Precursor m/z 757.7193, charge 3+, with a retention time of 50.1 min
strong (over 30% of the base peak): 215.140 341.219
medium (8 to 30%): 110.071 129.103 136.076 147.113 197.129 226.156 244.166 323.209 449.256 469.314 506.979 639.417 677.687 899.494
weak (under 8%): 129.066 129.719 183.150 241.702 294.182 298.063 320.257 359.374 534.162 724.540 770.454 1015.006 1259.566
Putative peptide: ELPLTHPEYYEEMGIKPPK
Confidence in the match: 0.90
Chemical formula: C105H159N23O31S
Monoisotopic mass: 2270.1293 Da
Mass error: +3.0 ppm
Protein's organism: Homo sapiens
Observed mass: 2270.136 Da
Ion assignments:
147.113	y1 +K
244.166	y2 +P
341.219	y3 +P
469.314	y4 +K
639.417	y6 +GI
770.454	y7 +M
899.494	y8 +E
1015.006	y17^2
129.103	y1-18
226.156	y2-18
323.209	y3-18
215.140	a2
110.071	imm. H
136.076	imm. Y

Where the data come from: This sample is of Homo sapiens origin. MS2 fragmentation method: HCD.